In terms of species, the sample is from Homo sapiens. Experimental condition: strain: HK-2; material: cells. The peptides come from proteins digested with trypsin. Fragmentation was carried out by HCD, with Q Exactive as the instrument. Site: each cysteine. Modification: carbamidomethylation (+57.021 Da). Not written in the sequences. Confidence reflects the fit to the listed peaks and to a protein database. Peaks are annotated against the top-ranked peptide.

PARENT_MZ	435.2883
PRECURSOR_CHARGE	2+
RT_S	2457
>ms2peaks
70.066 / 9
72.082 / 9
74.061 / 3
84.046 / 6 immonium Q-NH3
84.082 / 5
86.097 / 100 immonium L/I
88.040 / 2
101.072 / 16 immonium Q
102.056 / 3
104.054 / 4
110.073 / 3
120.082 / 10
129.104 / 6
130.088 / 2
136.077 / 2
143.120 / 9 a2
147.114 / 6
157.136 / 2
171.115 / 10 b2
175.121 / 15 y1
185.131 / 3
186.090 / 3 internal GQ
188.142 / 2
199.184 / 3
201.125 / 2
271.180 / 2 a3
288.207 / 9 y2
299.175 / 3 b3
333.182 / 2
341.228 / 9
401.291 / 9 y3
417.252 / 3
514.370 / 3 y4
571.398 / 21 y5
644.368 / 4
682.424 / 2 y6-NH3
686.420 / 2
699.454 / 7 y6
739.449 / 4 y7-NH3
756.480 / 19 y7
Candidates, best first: {"LGQGLLLR": "high, 99%"}
Theoretical neutral mass: 868.5494 Da | Mass error: +14.5 ppm | Neutral mass: 868.562 Da | Cleavage: one end was not made by the enzyme | Order not shown by the fragments: none